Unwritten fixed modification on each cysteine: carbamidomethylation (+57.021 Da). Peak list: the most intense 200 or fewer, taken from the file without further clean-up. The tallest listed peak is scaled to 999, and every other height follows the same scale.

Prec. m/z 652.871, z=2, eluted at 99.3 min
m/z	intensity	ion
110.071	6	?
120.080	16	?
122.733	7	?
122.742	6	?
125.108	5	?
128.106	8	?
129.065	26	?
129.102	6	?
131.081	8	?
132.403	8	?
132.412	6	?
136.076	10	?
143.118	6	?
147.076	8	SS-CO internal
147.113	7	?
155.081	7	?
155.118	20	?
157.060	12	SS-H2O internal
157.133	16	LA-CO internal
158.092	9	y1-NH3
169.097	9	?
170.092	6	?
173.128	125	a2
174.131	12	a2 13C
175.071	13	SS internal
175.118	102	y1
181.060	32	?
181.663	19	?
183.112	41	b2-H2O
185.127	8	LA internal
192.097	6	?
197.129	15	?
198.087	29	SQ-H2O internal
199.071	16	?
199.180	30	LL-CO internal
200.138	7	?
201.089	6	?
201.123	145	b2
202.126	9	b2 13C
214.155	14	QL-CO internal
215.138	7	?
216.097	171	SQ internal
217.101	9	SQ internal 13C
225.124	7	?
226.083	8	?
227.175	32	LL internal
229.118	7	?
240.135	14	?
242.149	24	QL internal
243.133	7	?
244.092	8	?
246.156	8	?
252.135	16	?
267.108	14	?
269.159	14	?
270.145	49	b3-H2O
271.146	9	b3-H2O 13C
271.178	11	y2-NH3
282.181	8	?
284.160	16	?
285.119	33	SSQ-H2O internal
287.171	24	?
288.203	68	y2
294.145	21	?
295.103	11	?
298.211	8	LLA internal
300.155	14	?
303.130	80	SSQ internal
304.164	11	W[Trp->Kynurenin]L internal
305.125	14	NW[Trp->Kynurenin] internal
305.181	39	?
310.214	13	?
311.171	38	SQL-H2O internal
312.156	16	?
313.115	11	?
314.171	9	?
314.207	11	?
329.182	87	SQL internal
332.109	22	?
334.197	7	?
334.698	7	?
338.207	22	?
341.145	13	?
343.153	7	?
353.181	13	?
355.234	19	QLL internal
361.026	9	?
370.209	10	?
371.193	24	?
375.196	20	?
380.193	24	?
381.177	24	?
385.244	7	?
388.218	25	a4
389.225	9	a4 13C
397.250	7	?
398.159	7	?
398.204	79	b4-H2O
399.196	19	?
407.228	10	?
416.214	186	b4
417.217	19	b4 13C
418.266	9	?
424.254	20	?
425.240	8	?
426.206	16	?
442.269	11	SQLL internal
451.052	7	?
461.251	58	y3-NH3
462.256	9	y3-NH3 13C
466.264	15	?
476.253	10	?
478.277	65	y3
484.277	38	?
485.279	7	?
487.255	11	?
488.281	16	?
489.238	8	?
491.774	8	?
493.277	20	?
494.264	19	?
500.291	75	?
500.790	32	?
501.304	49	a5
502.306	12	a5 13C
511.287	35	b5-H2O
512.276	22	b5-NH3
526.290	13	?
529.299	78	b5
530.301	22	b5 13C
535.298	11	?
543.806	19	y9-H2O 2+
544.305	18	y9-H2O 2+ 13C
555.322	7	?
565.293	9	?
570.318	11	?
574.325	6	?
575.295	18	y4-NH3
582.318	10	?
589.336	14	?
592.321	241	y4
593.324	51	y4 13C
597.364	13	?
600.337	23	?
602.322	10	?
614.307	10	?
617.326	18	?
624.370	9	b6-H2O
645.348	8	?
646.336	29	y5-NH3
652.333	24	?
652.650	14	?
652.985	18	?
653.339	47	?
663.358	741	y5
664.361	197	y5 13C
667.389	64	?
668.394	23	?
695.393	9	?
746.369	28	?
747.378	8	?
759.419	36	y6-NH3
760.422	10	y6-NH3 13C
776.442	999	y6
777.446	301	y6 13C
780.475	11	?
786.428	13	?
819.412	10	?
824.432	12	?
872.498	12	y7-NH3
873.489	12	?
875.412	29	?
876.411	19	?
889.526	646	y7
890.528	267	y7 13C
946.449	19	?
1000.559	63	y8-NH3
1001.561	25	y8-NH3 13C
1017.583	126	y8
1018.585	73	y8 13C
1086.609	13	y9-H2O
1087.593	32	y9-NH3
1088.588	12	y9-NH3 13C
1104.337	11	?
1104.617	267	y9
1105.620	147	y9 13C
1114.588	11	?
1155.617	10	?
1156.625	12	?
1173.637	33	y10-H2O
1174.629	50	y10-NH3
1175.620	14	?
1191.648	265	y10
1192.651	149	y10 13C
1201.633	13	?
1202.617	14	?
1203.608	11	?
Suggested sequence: ISSQLLANW[Trp->Kynurenin]LR
Certainty: probable
Runners-up: n/a
Share of listed intensity explained: 79%
Bond coverage: 10 of 10
From protein: Malate synthase G (glcB, P9WK17)
Protein positions: 639-649
Organism: Mycobacterium tuberculosis
Neutral mass: 1303.727 Da

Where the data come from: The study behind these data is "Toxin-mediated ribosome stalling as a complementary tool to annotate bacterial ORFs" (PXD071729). Sample organism: Mycobacterium tuberculosis H37Rv. Enzymatic digestion was performed using trypsin. Spectrometer: Orbitrap Eclipse.